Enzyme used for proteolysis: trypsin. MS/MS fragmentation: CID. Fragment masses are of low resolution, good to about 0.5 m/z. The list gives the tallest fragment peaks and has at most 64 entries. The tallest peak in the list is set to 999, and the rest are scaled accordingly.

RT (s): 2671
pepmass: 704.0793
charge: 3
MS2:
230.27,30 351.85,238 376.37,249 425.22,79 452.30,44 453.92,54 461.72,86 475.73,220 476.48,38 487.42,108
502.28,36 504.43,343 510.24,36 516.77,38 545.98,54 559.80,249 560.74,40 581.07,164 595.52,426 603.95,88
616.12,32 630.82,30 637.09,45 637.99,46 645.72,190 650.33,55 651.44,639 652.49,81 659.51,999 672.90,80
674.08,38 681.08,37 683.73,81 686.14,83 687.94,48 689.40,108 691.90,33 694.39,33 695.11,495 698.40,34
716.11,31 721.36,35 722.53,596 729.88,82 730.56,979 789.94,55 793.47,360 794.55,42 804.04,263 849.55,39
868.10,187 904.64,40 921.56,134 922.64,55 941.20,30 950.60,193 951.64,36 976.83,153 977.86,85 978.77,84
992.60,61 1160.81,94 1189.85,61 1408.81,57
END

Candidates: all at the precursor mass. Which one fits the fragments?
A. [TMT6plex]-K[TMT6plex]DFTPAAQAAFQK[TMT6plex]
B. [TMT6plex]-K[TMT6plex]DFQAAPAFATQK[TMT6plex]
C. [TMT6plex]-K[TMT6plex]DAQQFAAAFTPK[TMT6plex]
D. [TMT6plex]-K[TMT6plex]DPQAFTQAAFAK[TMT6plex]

Option A: [TMT6plex]-K[TMT6plex]DFTPAAQAAFQK[TMT6plex]. b and y ions matched: 24 for A, 10 for B, 7 for C and 5 for D.

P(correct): 99%
Fragment matches: 351.85 b2++; 376.37 y1; 425.22 b3++; 461.72 y6++; 475.73 b4++; 487.42 y2-NH3; 504.43 y2; 559.80 b6++; 581.07 y9++; 595.52 b7++; 651.44 y3; 652.49 y3 iso1; 659.51 b8++; 686.14 b9-H2O++; 695.11 b9++; 722.53 y4; 730.56 b10++; 793.47 y5; 794.55 y5 iso1; 804.04 b11++; 849.55 b3; 868.10 b12++; 904.64 y6-NH3; 921.56 y6; 950.60 b4; 951.64 b4 iso1; 992.60 y7; 1160.81 y9; 1189.85 b7; 1408.81 y11